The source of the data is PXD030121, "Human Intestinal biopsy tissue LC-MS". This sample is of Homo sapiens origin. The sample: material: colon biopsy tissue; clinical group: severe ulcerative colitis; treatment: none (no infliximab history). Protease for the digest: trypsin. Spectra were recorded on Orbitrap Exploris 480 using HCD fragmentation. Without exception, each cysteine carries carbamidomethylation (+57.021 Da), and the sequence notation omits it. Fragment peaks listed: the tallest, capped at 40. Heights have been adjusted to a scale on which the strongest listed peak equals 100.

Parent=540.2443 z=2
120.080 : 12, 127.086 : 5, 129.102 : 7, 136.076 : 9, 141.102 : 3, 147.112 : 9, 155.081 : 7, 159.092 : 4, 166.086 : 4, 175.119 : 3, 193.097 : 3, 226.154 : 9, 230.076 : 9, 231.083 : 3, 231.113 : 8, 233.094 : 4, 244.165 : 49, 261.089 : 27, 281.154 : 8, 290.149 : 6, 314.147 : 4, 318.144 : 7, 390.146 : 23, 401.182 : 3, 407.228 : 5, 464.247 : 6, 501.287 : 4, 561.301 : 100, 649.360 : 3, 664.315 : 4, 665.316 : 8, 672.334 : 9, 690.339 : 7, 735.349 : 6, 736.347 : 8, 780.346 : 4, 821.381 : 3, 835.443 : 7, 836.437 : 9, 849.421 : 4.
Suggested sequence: (-17.03)-QFMEPGYPK 0.99
Chemical formula: C51H70N10O14S | Backbone bonds with an ion: 7 of 8 | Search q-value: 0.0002 | Protein match: Neutrophil collagenase (MMP8, P22894) | Position in protein: 403-411 | Neutral mass: 1078.474 Da | Order taken from the database: Q1-F2
Peak labels: y5 at 561.301; y2 at 244.165; internal ME at 261.089; b3 at 390.146; imm F at 120.080; y1 at 147.112; y2-H2O at 226.154; y6-H2O at 672.334; imm Y at 136.076; a2 at 231.113; y5^2+ at 281.154; y6 at 690.339; internal PGY at 318.144; y1-H2O at 129.102; internal PG at 155.081; y4 at 464.247; internal PG-CO at 127.086; y3 at 407.228; internal ME-CO at 233.094; y7 at 821.381